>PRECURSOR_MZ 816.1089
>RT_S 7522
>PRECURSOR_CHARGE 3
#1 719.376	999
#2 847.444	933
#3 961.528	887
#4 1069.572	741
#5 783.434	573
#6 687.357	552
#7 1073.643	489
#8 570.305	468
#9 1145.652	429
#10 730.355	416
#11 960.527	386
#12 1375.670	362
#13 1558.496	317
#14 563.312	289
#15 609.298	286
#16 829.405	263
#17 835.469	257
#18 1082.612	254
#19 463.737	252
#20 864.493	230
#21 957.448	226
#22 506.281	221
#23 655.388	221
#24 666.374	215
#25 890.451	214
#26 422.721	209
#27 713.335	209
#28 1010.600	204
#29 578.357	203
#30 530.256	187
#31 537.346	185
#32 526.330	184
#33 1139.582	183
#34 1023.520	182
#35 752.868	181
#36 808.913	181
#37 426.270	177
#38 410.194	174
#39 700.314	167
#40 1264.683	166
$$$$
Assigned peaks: 719.376 -> y6; 847.444 -> y7; 960.527 -> y8; 730.355 -> b6; 1139.582 -> b10; 655.388 -> y6-CH4SO; 713.335 -> b6-NH3; 426.270 -> int ALLQ
Top hit: NM[Oxidation]LLQNPQLAYALLQAQVVM[Oxidation]R
Probability correct: 90%
Competing matches: nothing close
Modifications: oxidation on M2 and oxidation on M20
Molecular formula: C107H180N30O31S2
Error: +7.2 ppm
Explained intensity: 27%
Measured neutral mass: 2445.305 Da
Stretches of unproven order: N1-N6, P7-A10, Y11-L13, A16-R21

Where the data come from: Taxon: Homo sapiens. Recorded for this sample: material: esophageal biopsy. Proteins were subjected to digestion with trypsin. Mass spectrometer: timsTOF Pro 2.